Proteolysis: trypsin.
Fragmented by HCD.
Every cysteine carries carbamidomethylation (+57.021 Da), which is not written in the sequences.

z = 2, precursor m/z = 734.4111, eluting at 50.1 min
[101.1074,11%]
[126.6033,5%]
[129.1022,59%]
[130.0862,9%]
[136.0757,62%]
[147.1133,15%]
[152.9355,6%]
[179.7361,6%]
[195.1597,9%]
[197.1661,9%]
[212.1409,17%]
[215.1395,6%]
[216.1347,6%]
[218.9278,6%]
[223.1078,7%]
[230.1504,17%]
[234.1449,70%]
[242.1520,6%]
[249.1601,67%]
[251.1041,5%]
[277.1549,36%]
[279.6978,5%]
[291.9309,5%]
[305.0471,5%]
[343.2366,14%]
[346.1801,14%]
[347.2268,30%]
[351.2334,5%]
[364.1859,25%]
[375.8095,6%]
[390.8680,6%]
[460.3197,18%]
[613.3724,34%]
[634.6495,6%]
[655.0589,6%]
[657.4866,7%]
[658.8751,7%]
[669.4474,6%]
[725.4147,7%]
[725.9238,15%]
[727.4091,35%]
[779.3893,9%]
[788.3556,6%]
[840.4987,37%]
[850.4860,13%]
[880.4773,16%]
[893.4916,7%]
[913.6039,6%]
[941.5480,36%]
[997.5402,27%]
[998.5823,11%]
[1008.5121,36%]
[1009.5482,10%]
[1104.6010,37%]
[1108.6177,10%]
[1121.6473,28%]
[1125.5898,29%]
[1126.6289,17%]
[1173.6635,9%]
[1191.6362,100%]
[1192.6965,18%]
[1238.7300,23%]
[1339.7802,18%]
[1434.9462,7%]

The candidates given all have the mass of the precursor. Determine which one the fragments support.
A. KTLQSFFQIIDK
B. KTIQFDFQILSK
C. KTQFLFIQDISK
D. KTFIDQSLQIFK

Chosen: B (KTIQFDFQILSK).

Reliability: confident, 99%
Peak identities: a1 at 101.1074; y1-H2O at 129.1022; y1-NH3 at 130.0862; y1 at 147.1133; b2-H2O at 212.1409; y2-H2O at 216.1347; b2 at 230.1504; y2 at 234.1449; b3 at 343.2366; y3 at 347.2268; y4 at 460.3197; p-H2O²⁺ at 725.4147; y8 at 997.5402; b8 at 1008.5121; y9 at 1125.5898